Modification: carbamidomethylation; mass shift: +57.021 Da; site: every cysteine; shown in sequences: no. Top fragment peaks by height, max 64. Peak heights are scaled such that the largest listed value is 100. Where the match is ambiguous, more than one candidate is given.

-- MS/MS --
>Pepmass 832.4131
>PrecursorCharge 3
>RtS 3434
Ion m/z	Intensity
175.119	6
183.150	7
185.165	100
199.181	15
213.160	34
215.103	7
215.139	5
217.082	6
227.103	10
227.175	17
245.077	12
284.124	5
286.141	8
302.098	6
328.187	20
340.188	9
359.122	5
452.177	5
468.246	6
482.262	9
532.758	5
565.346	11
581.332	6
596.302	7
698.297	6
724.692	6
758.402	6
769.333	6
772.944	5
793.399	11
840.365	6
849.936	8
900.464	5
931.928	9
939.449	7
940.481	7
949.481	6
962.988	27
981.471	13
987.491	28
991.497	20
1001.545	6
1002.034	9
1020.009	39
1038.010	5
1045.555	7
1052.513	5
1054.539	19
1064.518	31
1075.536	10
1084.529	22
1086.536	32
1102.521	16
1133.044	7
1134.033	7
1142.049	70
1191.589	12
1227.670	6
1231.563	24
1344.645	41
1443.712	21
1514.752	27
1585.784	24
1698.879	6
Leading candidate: IVDEGGPELAAVLEDSGYDRYVK, 0.99
PTMs: none
Calculated monoisotopic mass: 2494.2227 Da
Precursor mass error: -2.1 ppm
Cleavages seen: 16 of 22
Source protein: Transport protein associated with Fe-S cluster assembly ATP-binding component (sufC, Q0RH32)
Position in protein: 224-246
Species: Frankia alni
Precursor neutral mass: 2494.217 Da
Order taken from the database: P7-E8, G17-D19, R20-K23
Marked peaks:
- a2+, 185.165
- y21++, 1142.049
- y11+, 1344.645
- y19++, 1020.009
- b2+, 213.160
- y8+, 987.491
- y13+, 1514.752
- y17++, 962.988
- y10+, 1231.563
- y14+, 1585.784
- y20++, 1084.529
- y12+, 1443.712
- b3+, 328.187
- y18++, 991.497
- y9+, 1102.521
- y22++, 1191.589
- int(DE), 245.077
- y14++, 793.399
- y4+, 565.346
- int(PE), 227.103
- y20-H2O++, 1075.536
- int(PEL), 340.188
- int(PELAA), 482.262
- y15++, 849.936
- y21-H2O++, 1133.044
- int(VD), 215.103
- int(DEG), 302.098
- int(DE-CO), 217.082
- int(PELAAV), 581.332
- y15+, 1698.879
- int(GPE), 284.124
- int(DEGG), 359.122
- y7+, 900.464

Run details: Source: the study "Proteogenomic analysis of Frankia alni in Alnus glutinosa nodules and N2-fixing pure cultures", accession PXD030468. organism=Frankia alni. Sample details: strain: ACN14a. The proteins were cleaved with trypsin. Spectrometer: Q Exactive HF.